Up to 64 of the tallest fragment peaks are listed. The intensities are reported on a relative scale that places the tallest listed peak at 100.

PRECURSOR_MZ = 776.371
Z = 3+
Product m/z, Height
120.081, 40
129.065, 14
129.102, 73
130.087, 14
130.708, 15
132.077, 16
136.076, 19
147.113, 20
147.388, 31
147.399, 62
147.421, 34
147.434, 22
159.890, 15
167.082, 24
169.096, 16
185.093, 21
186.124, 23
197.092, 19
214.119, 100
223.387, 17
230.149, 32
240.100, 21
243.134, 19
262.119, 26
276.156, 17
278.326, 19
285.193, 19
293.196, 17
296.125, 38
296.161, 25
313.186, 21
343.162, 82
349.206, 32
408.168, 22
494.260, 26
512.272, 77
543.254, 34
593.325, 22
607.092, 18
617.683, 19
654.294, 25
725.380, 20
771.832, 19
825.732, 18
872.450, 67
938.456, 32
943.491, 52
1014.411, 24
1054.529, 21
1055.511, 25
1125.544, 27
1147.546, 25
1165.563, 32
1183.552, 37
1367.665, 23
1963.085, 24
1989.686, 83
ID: VNEFNNNQALEQ(-nh3)AFNVYTTK
Chance of being right: 55%
Lower-ranked matches: VNEFN(-nh3)NNQALEQAFNVYTTK (confidence 5%); VNEFNN(-nh3)NQALEQAFNVYTTK (confidence 5%); VNEFNNN(-nh3)QALEQAFNVYTTK (confidence 5%)
These differ only in where the modification sits.
Observed mass: 2326.091 Da
Peaks accounted for for the first candidate: 120.081 (imm(F)) | 129.102 (y1-H2O) | 130.087 (y1-NH3) | 136.076 (imm(Y)) | 147.113 (y1) | 186.124 (a2) | 197.092 (b2-NH3) | 214.119 (b2) | 230.149 (y2-H2O) | 243.134 (internal-LE) | 262.119 (internal-FN) | 313.186 (internal-QAL) | 343.162 (b3) | 349.206 (y3) | 494.260 (y4-H2O) | 512.272 (y4) | 593.325 (y5-H2O) | 725.380 (y6) | 872.450 (y7) | 943.491 (y8) | 1014.411 (b9-NH3) | 1054.529 (y9) | 1165.563 (y10-H2O) | 1183.552 (y10) | 1367.665 (y12)

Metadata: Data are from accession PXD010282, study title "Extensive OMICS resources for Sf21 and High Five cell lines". Species listed for the study: Spodoptera frugiperda and Trichoplusia ni. Recorded for this sample: strain: High Five; material: cells; extract: tryptic peptides, high pH reversed-phase prefractionated; method: MaxQuant Andromeda peak list, HCD FTMS. Digestion protease: trypsin. Fragment m/z values are singly charged equivalents where a charge could be assigned, and as recorded otherwise.